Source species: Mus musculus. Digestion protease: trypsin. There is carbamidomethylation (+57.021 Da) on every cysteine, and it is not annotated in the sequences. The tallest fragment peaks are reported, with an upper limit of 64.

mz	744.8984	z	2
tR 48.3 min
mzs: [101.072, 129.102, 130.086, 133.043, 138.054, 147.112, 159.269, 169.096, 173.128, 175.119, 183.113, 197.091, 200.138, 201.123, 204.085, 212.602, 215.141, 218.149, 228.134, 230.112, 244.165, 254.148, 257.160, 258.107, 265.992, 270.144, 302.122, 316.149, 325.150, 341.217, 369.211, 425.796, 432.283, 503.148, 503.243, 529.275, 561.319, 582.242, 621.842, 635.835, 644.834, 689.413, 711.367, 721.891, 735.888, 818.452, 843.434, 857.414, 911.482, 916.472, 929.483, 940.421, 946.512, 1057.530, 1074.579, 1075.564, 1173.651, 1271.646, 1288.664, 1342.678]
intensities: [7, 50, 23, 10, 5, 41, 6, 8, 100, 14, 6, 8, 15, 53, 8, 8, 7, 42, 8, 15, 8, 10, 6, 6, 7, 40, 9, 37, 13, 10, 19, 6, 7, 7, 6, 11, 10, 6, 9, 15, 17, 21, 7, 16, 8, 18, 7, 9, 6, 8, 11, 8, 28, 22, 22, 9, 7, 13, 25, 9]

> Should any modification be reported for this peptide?
Yes, report formylation on S3.

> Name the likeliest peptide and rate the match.
1. SIS[Formyl]VQQEKETIAK (high, 90%)

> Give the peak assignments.
Q immonium 101.072
y1-H2O 129.102
y1-NH3 130.086
y1 147.112
a2 173.128
b2-H2O 183.113
y2-H2O 200.138
b2 201.123
y2 218.149
int VQ 228.134
int QE-CO 230.112
int QE 258.107
b3 316.149
y4 432.283
y9-NH3^2 529.275
y5 561.319
y11-H2O^2 635.835
y11^2 644.834
y6 689.413
prec-H2O^2 735.888
y7 818.452
y8-NH3 929.483
y8 946.512
b9 1057.530
y9 1074.579
y10 1173.651
b11 1271.646
y11 1288.664
b12 1342.678